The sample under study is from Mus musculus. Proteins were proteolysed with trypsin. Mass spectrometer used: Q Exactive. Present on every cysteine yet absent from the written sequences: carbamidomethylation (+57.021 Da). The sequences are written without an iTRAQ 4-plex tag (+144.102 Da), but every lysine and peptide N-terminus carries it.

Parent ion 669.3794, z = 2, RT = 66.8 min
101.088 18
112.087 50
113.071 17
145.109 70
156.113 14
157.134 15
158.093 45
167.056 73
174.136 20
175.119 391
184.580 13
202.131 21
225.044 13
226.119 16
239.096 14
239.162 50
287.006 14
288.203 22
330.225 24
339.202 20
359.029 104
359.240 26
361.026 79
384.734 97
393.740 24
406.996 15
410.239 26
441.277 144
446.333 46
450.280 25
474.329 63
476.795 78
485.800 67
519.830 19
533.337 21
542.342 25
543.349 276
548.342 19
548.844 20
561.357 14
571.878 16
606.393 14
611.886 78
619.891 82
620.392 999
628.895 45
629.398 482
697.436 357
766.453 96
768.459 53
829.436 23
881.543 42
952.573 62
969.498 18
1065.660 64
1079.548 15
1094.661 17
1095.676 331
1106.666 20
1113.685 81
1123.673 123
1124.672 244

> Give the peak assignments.
| m/z | ion |
|---|---|
| 112.087 | R-NH3 immonium |
| 145.109 | whole tag |
| 158.093 | y1-NH3 |
| 174.136 | a1 |
| 175.119 | y1 |
| 202.131 | b1 |
| 226.119 | int(PQ) |
| 288.203 | y2 |
| 339.202 | int(PQL) |
| 359.240 | y3 |
| 384.734 | b5-H3PO4^2 |
| 410.239 | int(PQLA) |
| 441.277 | b6-H3PO4^2 |
| 446.333 | a2 |
| 474.329 | b2 |
| 476.795 | b7-H3PO4^2 |
| 519.830 | y8-H3PO4^2 |
| 533.337 | b8-H3PO4^2 |
| 543.349 | b3-H3PO4 |
| 620.392 | parent-H3PO4^2 |
| 697.436 | y6 |
| 766.453 | y7-H3PO4 |
| 768.459 | b5-H3PO4 |
| 881.543 | b6-H3PO4 |
| 1065.660 | b8-H3PO4 |

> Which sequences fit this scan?
GKS[Phospho]PQLALR
Conf.: near certain, 99%

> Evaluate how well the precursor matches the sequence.
The calculated m/z is 669.3809, so the error is -2.2 ppm.